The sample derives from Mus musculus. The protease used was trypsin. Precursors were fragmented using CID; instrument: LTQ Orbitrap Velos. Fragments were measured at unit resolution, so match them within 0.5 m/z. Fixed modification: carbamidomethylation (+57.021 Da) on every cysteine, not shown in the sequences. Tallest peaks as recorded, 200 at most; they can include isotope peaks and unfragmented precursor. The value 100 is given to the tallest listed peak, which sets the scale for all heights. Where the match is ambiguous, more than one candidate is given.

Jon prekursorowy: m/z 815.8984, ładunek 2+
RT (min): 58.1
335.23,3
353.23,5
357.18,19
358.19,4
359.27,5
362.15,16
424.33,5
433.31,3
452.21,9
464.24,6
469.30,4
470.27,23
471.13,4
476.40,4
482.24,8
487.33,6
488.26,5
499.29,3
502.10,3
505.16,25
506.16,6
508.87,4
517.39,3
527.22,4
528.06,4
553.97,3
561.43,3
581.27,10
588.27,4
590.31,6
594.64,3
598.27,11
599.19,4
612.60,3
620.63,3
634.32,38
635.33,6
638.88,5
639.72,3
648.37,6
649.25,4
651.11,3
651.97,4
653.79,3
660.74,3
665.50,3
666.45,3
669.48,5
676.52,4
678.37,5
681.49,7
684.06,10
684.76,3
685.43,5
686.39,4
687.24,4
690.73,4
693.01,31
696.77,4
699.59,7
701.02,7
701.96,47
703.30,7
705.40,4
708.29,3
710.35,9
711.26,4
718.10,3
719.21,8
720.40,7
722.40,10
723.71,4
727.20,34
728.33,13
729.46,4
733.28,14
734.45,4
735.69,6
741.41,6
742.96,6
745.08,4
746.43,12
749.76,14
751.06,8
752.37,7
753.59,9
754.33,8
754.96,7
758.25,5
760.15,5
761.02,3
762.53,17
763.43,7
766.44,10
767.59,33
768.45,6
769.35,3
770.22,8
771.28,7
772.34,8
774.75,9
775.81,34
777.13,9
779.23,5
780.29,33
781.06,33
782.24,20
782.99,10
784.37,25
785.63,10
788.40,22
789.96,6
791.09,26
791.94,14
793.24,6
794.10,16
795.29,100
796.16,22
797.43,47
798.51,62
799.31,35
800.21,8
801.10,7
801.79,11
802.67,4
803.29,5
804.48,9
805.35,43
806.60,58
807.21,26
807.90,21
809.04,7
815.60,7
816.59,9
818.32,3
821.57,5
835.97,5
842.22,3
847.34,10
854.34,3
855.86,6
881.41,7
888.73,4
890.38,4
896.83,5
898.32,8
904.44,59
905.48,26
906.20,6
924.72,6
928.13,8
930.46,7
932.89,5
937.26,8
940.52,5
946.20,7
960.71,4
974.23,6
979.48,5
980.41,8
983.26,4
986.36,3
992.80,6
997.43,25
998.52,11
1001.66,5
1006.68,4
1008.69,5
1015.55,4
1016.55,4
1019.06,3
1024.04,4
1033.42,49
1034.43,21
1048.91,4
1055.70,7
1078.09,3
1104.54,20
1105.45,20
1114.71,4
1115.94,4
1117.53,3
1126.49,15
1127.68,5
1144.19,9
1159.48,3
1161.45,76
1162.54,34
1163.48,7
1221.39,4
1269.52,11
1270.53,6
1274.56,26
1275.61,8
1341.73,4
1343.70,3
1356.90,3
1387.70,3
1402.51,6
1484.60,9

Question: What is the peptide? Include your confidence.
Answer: {"VEQLGAEGNVEE(me)SQK": 0.90}

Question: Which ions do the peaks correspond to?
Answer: b3+ 357.18, b3+ M+1 358.19, y3+ 362.15, b4-H2O+ 452.21, b4+ 470.27, b4+ M+1 471.13, y4+ 505.16, y4+ M+1 506.16, b5+ 527.22, b6-NH3+ 581.27, b6+ 598.27, b6+ M+1 599.19, y5+ 634.32, y5+ M+1 635.33, y13++ 701.96, b7-NH3+ 710.35, b7-NH3+ M+1 711.26, b7+ 727.20, b7+ M+1 728.33, y6+ 733.28, y6+ M+1 734.45, y14++ or b8-H2O+ 766.44, b8+ 784.37, precursor-H2O++ 806.60, y7+ 847.34, b9+ 898.32, y8+ 904.44, y8+ M+1 905.48, b10-NH3+ 980.41, b10+ 997.43, b10+ M+1 998.52, y9+ 1033.42, y9+ M+1 1034.43, y10+ 1104.54, b11+ 1126.49, b11+ M+1 1127.68, y11+ 1161.45, y11+ M+1 1162.54, b12+ 1269.52, b12+ M+1 1270.53, y12+ 1274.56, y12+ M+1 1275.61, b14+ 1484.60

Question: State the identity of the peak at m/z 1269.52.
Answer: The peak at m/z 1269.52 is the ion b12+, which here means the first 12 residues (VEQLGAEGNVEE), charge 1+.

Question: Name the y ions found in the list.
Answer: y3, y4, y5, y6, y7, y8, y9, y10, y11, y12 and y13.

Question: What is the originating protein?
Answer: Putative RNA-binding protein Luc7-like 2 (Luc7l2, Q7TNC4), residues 140 to 154.

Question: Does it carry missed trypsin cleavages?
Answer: None were missed.